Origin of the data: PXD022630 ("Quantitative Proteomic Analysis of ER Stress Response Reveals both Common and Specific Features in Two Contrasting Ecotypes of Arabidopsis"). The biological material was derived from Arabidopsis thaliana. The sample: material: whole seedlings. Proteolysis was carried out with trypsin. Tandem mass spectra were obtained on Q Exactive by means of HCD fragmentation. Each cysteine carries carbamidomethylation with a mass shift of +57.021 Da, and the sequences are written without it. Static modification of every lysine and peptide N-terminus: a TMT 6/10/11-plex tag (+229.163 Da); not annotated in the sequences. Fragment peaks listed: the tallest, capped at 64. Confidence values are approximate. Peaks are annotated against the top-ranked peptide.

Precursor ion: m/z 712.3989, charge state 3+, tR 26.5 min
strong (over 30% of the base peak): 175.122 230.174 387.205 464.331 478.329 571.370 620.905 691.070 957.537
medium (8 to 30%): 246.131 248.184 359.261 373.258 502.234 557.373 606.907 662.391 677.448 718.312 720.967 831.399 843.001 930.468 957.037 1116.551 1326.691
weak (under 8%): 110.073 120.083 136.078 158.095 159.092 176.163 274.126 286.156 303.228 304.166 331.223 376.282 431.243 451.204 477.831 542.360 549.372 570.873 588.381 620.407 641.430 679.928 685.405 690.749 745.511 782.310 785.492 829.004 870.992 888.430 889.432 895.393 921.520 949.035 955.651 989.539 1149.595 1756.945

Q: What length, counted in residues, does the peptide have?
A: It has 14 residues.

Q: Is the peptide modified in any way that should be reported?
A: Yes, report oxidation on M12.

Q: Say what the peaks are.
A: y(1)-NH3 158.095; immonium W 159.092; y(1) 175.122; cleaved tag 230.174; y(2)-H2O 286.156; a(1) 303.228; y(2) 304.166; b(1) 331.223; b(3)++ 373.258; y(3)-CH4SO 387.205; y(3) 451.204; b(5)++ 478.329; y(4)-CH4SO 502.234; b(6)++ 571.370; b(7)++ 620.905; b(8)++ 677.448; precursor-CH4SO+++ 691.070; y(6)-CH4SO 718.312; b(9)++ 720.967; b(3) 745.511; y(6) 782.310; b(10)++ 785.492; y(7)-CH4SO 831.399; b(11)++ 843.001; y(7) 895.393; y(8)-CH4SO 930.468; b(5) 955.651; y(9)-CH4SO 1116.551; y(11)-CH4SO 1326.691

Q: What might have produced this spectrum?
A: TGKPIWVISEDM(+15.99)ER
Estimated probability: 98%

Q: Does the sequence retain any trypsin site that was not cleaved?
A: Zero.

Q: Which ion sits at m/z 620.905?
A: For m/z 620.905, the assignment is b(7)++: the first 7 residues (TGKPIWV), charge 2+.